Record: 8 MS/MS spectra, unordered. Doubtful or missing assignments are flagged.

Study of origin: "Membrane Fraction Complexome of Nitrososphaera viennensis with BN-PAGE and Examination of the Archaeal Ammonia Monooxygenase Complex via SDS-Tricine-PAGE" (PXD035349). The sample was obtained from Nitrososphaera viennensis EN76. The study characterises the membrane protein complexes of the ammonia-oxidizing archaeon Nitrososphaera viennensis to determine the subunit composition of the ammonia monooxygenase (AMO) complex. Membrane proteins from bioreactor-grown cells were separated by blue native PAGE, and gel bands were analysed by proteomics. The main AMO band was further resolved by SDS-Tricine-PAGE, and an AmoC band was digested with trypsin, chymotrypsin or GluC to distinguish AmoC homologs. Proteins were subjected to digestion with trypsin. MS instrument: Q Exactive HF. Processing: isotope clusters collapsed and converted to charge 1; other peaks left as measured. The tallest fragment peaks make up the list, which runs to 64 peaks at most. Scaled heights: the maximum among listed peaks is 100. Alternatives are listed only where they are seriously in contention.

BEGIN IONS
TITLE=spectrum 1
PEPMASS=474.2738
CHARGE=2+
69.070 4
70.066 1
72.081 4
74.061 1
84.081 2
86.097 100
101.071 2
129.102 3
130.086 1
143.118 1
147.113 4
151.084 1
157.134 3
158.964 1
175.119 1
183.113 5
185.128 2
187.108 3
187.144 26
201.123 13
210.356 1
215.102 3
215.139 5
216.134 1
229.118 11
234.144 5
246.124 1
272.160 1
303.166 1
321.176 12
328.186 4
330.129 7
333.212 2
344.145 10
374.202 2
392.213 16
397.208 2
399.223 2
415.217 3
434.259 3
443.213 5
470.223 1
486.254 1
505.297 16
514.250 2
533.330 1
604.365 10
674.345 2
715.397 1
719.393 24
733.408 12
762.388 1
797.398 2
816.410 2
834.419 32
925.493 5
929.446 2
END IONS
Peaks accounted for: 72.081 = immonium V, 74.061 = a1, 84.081 = immonium K-NH3, 86.097 = immonium L/I, 129.102 = y1-H2O, 130.086 = y1-NH3, 147.113 = y1, 183.113 = int(VT-H2O), 187.108 = int(SV), 187.144 = a2, 201.123 = int(VT), 215.139 = b2, 272.160 = int(AVT), 333.212 = y3, 397.208 = b4-H2O, 415.217 = b4, 434.259 = y4, 533.330 = y5, 604.365 = y6, 715.397 = y7-H2O, 733.408 = y7
Matches:
1) TIEAVTSVK (90%)
2) TIEAVTVSK (5%)
Two adjacent residues could be the other way round.

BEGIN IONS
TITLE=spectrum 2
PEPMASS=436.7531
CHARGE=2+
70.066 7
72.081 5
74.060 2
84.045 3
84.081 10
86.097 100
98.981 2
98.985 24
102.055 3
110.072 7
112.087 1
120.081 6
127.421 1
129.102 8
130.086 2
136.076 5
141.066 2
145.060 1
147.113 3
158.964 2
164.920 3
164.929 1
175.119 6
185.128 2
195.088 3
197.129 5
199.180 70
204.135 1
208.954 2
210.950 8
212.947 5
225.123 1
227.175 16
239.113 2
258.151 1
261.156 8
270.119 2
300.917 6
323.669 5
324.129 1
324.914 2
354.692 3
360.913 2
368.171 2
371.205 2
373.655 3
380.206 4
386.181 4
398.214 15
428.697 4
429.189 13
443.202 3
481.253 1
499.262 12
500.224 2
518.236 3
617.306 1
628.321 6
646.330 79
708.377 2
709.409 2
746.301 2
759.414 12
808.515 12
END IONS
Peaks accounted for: 74.060 = immonium T, 84.081 = immonium K-NH3, 86.097 = immonium L/I, 110.072 = immonium H, 120.081 = immonium F, 129.102 = y1-H2O, 130.086 = y1-NH3, 147.113 = y1, 195.088 = int(HG), 199.180 = a2, 204.135 = y2, 227.175 = b2, 239.113 = int(TH), 261.156 = y3, 323.669 = y6++, 354.692 = b7-H2O++, 368.171 = int(FTH-H2O), 371.205 = y7-H2O++, 380.206 = y4-H2O, 386.181 = int(FTH), 398.214 = y4, 443.202 = int(FTHG), 481.253 = y5-H2O, 499.262 = y5, 628.321 = y6-H2O, 646.330 = y6, 708.377 = b7-H2O, 759.414 = y7
Matches:
1) LIFTHGGK (99%)

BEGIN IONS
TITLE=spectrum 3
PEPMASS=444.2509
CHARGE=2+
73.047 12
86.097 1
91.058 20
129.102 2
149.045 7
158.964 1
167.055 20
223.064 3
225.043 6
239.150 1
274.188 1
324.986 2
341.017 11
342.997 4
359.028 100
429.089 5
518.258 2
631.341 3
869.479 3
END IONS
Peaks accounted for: 86.097 = immonium L/I, 239.150 = b2-H2O, 274.188 = y2, 518.258 = y4, 631.341 = y5
Matches:
1) QKLDEVR (90%)

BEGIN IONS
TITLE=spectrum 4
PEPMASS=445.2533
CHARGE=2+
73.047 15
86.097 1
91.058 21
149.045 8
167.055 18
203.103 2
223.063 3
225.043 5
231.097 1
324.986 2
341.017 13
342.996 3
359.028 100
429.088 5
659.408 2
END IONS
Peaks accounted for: 86.097 = immonium L/I, 203.103 = a2, 231.097 = b2, 659.408 = y7
Matches:
1) TEGVGVLSK (60%)

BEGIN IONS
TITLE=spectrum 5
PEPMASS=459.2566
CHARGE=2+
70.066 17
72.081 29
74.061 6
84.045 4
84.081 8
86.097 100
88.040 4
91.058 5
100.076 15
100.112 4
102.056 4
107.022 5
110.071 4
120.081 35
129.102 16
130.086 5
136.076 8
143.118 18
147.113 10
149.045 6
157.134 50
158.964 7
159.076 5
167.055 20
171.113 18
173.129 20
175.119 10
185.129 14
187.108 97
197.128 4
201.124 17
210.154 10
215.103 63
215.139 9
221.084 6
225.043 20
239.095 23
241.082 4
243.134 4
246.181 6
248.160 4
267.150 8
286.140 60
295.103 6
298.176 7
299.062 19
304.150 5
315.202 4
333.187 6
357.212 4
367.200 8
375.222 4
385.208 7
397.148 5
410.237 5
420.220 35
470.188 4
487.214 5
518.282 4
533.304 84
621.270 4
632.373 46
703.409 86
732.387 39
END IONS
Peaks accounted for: 72.081 = immonium V, 74.061 = immonium T, 86.097 = immonium L/I, 88.040 = a1, 143.118 = int(VA-CO), 159.076 = int(TG), 171.113 = int(VA), 173.129 = int(LS-CO), 175.119 = y1, 187.108 = a2, 201.124 = int(LS), 215.103 = b2, 286.140 = b3, 333.187 = y3, 357.212 = a4, 367.200 = b4-H2O, 385.208 = b4, 420.220 = y4, 533.304 = y5, 632.373 = y6, 703.409 = y7
Matches:
1) DVAVLSTGR (99%)

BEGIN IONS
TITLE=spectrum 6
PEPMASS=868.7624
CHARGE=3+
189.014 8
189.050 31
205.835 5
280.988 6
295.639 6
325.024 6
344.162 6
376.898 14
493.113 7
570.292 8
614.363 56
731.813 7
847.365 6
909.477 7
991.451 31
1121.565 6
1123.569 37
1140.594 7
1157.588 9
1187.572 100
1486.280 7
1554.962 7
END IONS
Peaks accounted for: 344.162 = int(M[Oxidation]PV), 570.292 = b9-H2O++, 614.363 = y6, 909.477 = b7, 991.451 = y9, 1123.569 = y11-CH4SO, 1157.588 = b9, 1187.572 = y11
Matches:
1) IDKFLEYFTIM[Oxidation]PVDM[Oxidation]DPSGVVR (60%)

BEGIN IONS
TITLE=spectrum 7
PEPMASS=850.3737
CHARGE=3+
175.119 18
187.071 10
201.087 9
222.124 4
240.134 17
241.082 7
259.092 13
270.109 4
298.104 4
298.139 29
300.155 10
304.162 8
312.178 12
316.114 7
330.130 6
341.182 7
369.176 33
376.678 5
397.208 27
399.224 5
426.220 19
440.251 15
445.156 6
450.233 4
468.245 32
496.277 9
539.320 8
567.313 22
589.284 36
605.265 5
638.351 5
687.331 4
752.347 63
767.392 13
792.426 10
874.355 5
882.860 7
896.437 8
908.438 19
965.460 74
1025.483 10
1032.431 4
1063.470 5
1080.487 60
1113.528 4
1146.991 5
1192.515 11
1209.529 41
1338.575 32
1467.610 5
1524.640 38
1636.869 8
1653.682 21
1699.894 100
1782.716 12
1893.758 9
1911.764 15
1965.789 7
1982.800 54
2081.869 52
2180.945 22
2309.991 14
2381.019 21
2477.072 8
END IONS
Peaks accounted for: 175.119 = y1, 187.071 = int(EG), 201.087 = int(AE), 222.124 = b3-H2O, 240.134 = b3, 241.082 = int(EE-H2O), 259.092 = int(EE), 298.104 = int(EEG-H2O), 298.139 = int(PAE), 300.155 = int(AEV), 312.178 = y2, 316.114 = int(EEG), 330.130 = int(AEE), 341.182 = a4, 369.176 = b4, 376.678 = y5++, 397.208 = int(PAEV), 399.224 = int(AEVV), 426.220 = y3, 440.251 = a5, 445.156 = int(EEEG), 450.233 = b5-H2O, 468.245 = b5, 496.277 = int(PAEVV), 539.320 = a6, 567.313 = b6, 589.284 = y4, 605.265 = y10++, 638.351 = b7, 752.347 = y5, 767.392 = b8, 882.860 = y15-H2O++, 896.437 = b9, 908.438 = y7, 965.460 = y8, 1025.483 = b10, 1032.431 = y18-H2O++, 1080.487 = y9, 1146.991 = y20-NH3++, 1209.529 = y10, 1338.575 = y11, 1467.610 = y12, 1524.640 = y13, 1653.682 = y14, 1782.716 = y15, 1893.758 = y16-H2O, 1911.764 = y16, 1965.789 = y17-NH3, 1982.800 = y17, 2081.869 = y18, 2180.945 = y19, 2309.991 = y20, 2381.019 = y21
Matches:
1) APAEVVAEEEGEEEDGGVYYNHR (99%)

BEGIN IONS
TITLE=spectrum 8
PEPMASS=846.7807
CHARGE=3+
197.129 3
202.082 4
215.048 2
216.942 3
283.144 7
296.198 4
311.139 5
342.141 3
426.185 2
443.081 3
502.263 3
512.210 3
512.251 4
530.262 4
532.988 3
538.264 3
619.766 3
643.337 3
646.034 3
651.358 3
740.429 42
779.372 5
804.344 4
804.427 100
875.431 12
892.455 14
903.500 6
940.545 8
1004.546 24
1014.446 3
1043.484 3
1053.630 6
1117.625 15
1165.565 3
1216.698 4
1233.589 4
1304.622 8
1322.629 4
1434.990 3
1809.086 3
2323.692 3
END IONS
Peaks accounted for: 197.129 = int(PV), 202.082 = int(NS), 283.144 = a2, 311.139 = b2, 512.210 = b4, 530.262 = int(PM[Oxidation]TAL), 740.429 = y8-CH4SO, 779.372 = b7, 804.427 = y8, 875.431 = b8-NH3, 892.455 = b8, 903.500 = y9, 940.545 = y10-CH4SO, 1004.546 = y10, 1053.630 = y11-CH4SO, 1117.625 = y11, 1216.698 = y12, 1233.589 = b13-H2O, 1304.622 = b14-H2O, 1322.629 = b14
Matches:
1) FYNSPVALGSGASAVLTVPM[Oxidation]TALGAK (90%)